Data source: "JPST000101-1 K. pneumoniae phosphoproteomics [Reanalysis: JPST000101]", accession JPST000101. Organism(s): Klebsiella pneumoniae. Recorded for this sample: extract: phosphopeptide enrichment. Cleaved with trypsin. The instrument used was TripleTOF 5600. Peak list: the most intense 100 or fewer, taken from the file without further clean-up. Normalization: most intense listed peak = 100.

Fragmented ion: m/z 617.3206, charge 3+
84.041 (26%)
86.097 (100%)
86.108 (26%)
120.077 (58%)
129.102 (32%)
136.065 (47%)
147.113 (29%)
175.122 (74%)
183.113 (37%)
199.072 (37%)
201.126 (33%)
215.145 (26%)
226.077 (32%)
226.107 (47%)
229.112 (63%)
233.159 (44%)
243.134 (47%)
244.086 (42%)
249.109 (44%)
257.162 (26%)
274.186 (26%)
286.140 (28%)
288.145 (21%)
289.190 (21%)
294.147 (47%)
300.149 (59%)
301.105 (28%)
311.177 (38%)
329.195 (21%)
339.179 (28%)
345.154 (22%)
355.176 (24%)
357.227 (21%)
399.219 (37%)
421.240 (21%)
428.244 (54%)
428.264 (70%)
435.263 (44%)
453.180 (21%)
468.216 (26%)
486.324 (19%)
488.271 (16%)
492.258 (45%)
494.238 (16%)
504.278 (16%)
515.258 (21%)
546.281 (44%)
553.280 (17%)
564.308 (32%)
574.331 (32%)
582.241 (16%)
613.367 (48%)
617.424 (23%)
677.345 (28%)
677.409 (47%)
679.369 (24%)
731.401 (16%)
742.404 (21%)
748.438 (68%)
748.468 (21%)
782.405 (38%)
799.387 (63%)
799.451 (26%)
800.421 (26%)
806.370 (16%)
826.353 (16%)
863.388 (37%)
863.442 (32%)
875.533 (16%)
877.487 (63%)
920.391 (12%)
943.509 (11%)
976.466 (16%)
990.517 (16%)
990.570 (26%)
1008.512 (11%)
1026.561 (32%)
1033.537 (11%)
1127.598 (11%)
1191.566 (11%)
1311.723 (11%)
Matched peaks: 175.122 y1 +R, 274.186 y2 +V, 492.258 y4 +AM(+15.99), 677.345 y6 +NA, 339.179 y6^2+, 806.370 y7 +E, 863.388 y8 +G, 976.466 y9 +I, 1191.566 y12 +TGG, 229.112 b2 +LD, 300.149 b3 +A, 399.219 b4 +V, 257.162 y2-NH3, 546.281 y5-NH3, 742.404 b7-H2O, 1026.561 b11-H2O, 201.126 a2, 86.097 immonium L/I, 120.077 immonium F
Possible identities:
1. LDAVIFTGGIGENAAM(+15.99)VR (confidence 99%)
Elemental formula: C80H132N22O26S; Precursor mass error: -0.2 ppm; Explained intensity: 29%; Bonds covered: 11 of 17; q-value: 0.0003; Stretches of unproven order: L1-D2, I5-F6, T7-G9, N13-A14, A15-M16